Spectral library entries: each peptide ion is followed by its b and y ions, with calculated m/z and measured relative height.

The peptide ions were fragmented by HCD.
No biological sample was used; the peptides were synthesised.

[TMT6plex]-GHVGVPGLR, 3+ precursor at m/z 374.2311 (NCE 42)
598.367 6.0 <y6>
580.340 9.0 <b4>
541.346 1.0 <y5>
523.319 7.0 <b3>
442.277 34.0 <y4>
424.251 100.0 <b2>
345.224 20.0 <y3>
290.674 5.0 <b4^2+>
288.203 6.0 <y2>
287.192 38.0 <b1>
271.176 5.0 <y5^2+>
262.163 2.0 <b3^2+>
221.642 5.0 <y4^2+>
212.629 14.0 <b2^2+>
175.119 30.0 <y1>

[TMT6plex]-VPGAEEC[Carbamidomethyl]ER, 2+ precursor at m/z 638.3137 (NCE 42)
972.466 1.0 <b7>
947.389 100.0 <y8>
850.336 14.0 <y7>
812.435 7.0 <b6>
793.315 4.0 <y6>
722.277 3.0 <y5>
683.393 10.0 <b5>
593.235 14.0 <y4>
554.350 9.0 <b4>
483.313 5.0 <b3>
474.198 3.0 <y8^2+>
464.192 14.0 <y3>
329.239 53.0 <b1>
304.162 6.0 <y2>
175.119 35.0 <y1>

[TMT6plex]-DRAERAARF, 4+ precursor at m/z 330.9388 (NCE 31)
500.280 33.3 <b7^2+>
464.262 100.0 <y4>
429.243 9.3 <b5^2+>
410.725 66.7 <y7^2+>
393.224 100.0 <y3>
385.890 14.8 <b8^3+>
375.206 50.0 <y6^2+>
351.193 57.4 <b4^2+>
345.197 94.4 <b1>
326.186 74.1 <y8^3+>
322.187 29.6 <y2>
310.685 31.5 <y5^2+>
286.671 13.0 <b3^2+>
286.498 31.5 <b5^3+>
251.153 66.7 <b2^2+>
166.086 27.8 <y1>

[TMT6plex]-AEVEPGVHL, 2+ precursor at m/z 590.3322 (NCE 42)
911.504 16.0 <b7>
812.435 73.0 <b6>
755.414 13.0 <b5>
658.361 100.0 <b4>
529.318 50.0 <b3>
522.303 10.0 <y5>
430.250 64.0 <b2>
425.251 2.0 <y4>
368.229 2.0 <y3>
301.207 15.0 <b1>
269.161 89.0 <y2>

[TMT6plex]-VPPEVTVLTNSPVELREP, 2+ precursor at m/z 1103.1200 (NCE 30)
1877.001 15.0 <y17>
1779.949 2.0 <y16>
1553.853 2.0 <y14>
1454.785 4.0 <y13>
1353.737 2.0 <y12>
1254.669 6.0 <y11>
1141.585 7.0 <y10>
1064.655 2.0 <b8>
1045.588 4.0 <b17^2+>
1040.537 4.0 <y9>
981.067 2.0 <b16^2+>
951.571 2.0 <b7>
939.004 100.0 <y17^2+>
926.494 3.0 <y8>
890.478 2.0 <y16^2+>
852.503 2.0 <b6>
839.462 4.0 <y7>
751.455 3.0 <b5>
652.387 3.0 <b4>
514.298 8.0 <y4>
426.291 2.0 <b2>
401.214 2.0 <y3>
329.239 64.0 <b1>

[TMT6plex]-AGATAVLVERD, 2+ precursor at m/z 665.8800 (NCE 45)
1041.614 2.0 <b9>
1030.553 7.0 <y10>
973.531 2.0 <y9>
912.572 3.0 <b8>
902.494 3.0 <y8>
813.503 19.0 <b7>
801.446 5.0 <y7>
730.409 3.0 <y6>
700.419 66.0 <b6>
631.341 7.0 <y5>
601.351 100.0 <b5>
599.361 2.0 <b10^2+>
530.314 38.0 <b4>
429.266 18.0 <b3>
419.188 6.0 <y3>
401.227 2.0 <y7^2+>
358.229 18.0 <b2>
301.207 19.0 <b1>
290.146 35.0 <y2>
134.045 1.0 <y1>

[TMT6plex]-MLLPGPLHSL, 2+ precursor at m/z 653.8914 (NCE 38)
951.590 19.0 <b7>
838.506 1.0 <b6>
741.453 32.0 <b5>
720.404 5.0 <y7>
684.432 1.0 <b4>
587.379 67.0 <b3>
566.330 2.0 <y5>
544.828 6.0 <b8^2+>
474.295 34.0 <b2>
361.211 15.0 <b1>
356.193 25.0 <y3>
219.134 3.0 <y2>
110.071 100.0 <immonium H>

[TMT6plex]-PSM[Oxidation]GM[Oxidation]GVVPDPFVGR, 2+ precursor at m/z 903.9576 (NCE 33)
1232.585 5.0 <b10>
1042.568 1.0 <y10>
1020.506 3.0 <b8>
921.437 1.0 <b7>
886.478 1.0 <y8>
787.410 3.0 <y7>
575.330 100.0 <y5>
414.255 2.0 <b2>
232.140 1.0 <y2>
175.119 3.0 <y1>

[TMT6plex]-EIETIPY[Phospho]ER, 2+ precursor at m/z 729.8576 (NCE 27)
1284.596 20.0 <b8>
1100.502 22.0 <y8>
987.418 11.0 <y7>
858.376 25.0 <y6>
815.471 100.0 <b5>
757.328 14.0 <y5>
702.387 25.0 <b4>
644.244 96.0 <y4>
601.339 30.0 <b3>
472.297 24.0 <b2>
359.213 40.0 <b1>
304.162 4.0 <y2>
175.119 52.0 <y1>